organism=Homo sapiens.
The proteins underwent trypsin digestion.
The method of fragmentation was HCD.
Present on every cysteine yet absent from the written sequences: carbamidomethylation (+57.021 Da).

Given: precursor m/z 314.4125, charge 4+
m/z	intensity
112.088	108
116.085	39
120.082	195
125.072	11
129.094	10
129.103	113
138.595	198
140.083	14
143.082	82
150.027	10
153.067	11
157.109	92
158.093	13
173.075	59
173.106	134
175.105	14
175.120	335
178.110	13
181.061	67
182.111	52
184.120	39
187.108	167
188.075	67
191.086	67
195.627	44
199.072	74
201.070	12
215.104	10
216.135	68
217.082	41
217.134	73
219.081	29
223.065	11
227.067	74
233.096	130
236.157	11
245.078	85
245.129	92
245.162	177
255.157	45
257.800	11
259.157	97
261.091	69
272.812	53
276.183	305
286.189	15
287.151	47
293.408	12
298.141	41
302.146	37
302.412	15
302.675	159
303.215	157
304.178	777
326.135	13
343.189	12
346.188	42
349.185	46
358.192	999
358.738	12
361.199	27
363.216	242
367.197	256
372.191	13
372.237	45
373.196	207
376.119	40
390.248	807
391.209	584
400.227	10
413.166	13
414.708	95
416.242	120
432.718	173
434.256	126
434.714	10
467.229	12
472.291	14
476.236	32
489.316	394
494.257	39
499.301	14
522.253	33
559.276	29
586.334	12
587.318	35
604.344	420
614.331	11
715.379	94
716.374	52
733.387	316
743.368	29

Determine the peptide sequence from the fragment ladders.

The precursor appears at m/z 314.4125 with charge 4+; its neutral mass is 1253.621 Da.

With water plus a proton (19.018) as the starting point, the y ladder from the C-terminus reads:
y1 175.120: +156.102 = R
y2 303.215: +128.095 = K
y3 390.248: +87.033 = S
y4 489.316: +99.068 = V
y5 604.344: +115.028 = D
y6 733.387: +129.043 = E
MH+ minus the last y ion: 521.24 = a stretch that the mass alone does not identify

b-ion series, N-terminus onward, starting at 1.007 (a proton):
b2 304.178: +303.171 = a gap that may be F + R (this step gives no order)
b3 391.209: +87.031 = S
b4 522.253: +131.044 = M

Together the steps give [303.171 Da]SMEDVSKR, with each open stretch written as its mass.

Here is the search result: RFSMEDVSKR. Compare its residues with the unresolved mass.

Gap 303.171 -> RF (303.170)
Total: 1253.619 Da calculated, 1253.621 Da from the precursor.

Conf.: 99%
Peak identities: {"immonium R-NH3": 112.088, "immonium F": 120.082, "y1-H2O": 157.109, "y1-NH3": 158.093, "y1": 175.120, "int VS": 187.108, "int SM-CO": 191.086, "y3^2": 195.627, "int SM-H2O": 201.070, "int DV": 215.104, "int SK": 216.135, "int ED-CO": 217.082, "int SM": 219.081, "int ED-H2O": 227.067, "int ME-CO": 233.096, "y4-H2O^2": 236.157, "int ED": 245.078, "y4^2": 245.162, "int ME": 261.091, "a2": 276.183, "y2-NH3": 286.189, "b2-NH3": 287.151, "y5^2": 302.675, "y2": 303.215, "b2": 304.178, "y6-H2O^2": 358.192, "a3": 363.216, "y6^2": 367.197, "y3-H2O": 372.237, "b3-H2O": 373.196, "int MED": 376.119, "y3": 390.248, "b3": 391.209, "y7^2": 432.718, "y8-H2O^2": 467.229, "y4-NH3": 472.291, "y8^2": 476.236, "y4": 489.316, "a4": 494.257, "b4": 522.253, "y5-H2O": 586.334, "y5-NH3": 587.318, "y5": 604.344, "y6-H2O": 715.379, "y6": 733.387}